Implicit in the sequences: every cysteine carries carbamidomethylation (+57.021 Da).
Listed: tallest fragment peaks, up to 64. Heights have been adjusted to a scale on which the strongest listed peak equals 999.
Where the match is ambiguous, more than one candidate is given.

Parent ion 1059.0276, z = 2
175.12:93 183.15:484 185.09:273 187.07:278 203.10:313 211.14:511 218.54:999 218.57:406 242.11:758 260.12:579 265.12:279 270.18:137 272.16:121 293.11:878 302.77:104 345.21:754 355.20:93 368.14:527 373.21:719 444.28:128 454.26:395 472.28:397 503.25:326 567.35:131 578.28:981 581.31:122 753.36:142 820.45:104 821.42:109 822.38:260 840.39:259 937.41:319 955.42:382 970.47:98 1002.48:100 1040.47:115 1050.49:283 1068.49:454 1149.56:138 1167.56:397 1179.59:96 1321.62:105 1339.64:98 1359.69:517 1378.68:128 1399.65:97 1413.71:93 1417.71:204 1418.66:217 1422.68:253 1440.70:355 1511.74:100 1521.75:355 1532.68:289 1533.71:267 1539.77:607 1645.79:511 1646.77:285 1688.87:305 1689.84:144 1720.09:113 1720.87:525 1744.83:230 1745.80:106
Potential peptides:
1. TTGIVLDSGDGVSHTVPIYEG | 99%
Modifications: none
Elemental formula: C92H145N23O34
Monoisotopic mass: 2116.0324 Da
Matched intensity: 60%
Residues the ladder does not order: D7-V12, S13-H14, P17-I18, Y19-G21
Explained peaks:
* 183.15 = internal PI-CO
* 185.09 = b2-H2O
* 187.07 = y2-H2O
* 203.10 = b2
* 211.14 = internal PI
* 242.11 = b3-H2O
* 260.12 = b3
* 265.12 = internal YE-CO
* 270.18 = internal GIV
* 272.16 = internal TGI
* 293.11 = internal YE
* 345.21 = a4
* 355.20 = b4-H2O
* 368.14 = y3
* 373.21 = b4
* 444.28 = a5
* 454.26 = b5-H2O
* 472.28 = b5
* 503.25 = internal PIYE
* 567.35 = b6-H2O
* 578.28 = y5
* 1002.48 = y9
* 1321.62 = b14-H2O
* 1339.64 = b14
* 1399.65 = y14-H2O
* 1422.68 = b15-H2O
* 1440.70 = b15
* 1521.75 = b16-H2O
* 1532.68 = y15
* 1539.77 = b16
* 1645.79 = y16
* 1744.83 = y17

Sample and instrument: In terms of species, the sample is from Drosophila melanogaster. Recorded for this sample: material: flight muscle. Proteolysis: trypsin. Spectra from Q Exactive HF, fragmentation method HCD.